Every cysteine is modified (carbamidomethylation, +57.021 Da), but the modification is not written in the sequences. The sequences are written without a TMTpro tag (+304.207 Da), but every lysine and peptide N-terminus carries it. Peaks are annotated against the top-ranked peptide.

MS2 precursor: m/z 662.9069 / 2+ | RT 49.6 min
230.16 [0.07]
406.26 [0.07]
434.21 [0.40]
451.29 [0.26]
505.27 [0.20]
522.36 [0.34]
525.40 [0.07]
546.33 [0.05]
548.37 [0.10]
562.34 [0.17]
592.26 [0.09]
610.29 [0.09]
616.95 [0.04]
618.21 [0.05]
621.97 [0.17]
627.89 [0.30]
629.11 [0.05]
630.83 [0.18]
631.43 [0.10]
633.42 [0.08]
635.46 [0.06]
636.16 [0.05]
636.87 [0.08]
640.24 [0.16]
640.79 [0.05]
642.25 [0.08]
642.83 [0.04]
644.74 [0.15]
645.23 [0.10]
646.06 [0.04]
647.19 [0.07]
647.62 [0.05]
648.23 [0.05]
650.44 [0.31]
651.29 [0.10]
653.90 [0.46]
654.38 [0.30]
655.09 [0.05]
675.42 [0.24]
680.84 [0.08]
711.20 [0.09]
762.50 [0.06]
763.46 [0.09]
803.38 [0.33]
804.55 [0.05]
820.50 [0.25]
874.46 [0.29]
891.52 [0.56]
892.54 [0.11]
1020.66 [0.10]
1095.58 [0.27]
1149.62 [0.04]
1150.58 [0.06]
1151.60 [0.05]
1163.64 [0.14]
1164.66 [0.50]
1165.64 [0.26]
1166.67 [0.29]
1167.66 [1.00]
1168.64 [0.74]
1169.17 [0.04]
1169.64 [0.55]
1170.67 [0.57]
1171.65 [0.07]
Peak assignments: 451.29: y(1) | 522.36: y(2) | 650.44: y(3) | 763.46: y(4) | 820.50: y(5) | 891.52: y(6) | 434.21: b(1) | 505.27: b(2) | 562.34: b(3) | 675.42: b(4) | 803.38: b(5) | 874.46: b(6) | 633.42: y(3)-NH3 | 406.26: a(1) | 653.90: p-H2O²⁺ | 651.29: y(3) 13C | 804.55: b(5) 13C | 892.54: y(6) 13C
Call: EAGLQAK
Confidence in the match: 99%
Molecular formula: C46[13C]14H103N11[15N]4O17
Theoretical neutral mass: 1323.8007 Da
Bonds covered: 6 of 6
Measured neutral mass: 1323.799 Da
Order not fixed by the main ion series: none

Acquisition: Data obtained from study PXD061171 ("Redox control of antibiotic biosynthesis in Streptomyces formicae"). The sample originates from Streptomyces formicae. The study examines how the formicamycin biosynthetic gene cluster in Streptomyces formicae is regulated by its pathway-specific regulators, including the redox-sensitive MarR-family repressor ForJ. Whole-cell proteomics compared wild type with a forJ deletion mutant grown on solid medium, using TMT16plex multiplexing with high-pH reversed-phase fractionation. Sample details: material: whole-cell biomass; medium: SFM agar; time: 5 days growth. Protease used: trypsin. Note that the data were acquired on Orbitrap Eclipse with CID fragmentation. MS2 resolution: low (0.5 m/z tolerance).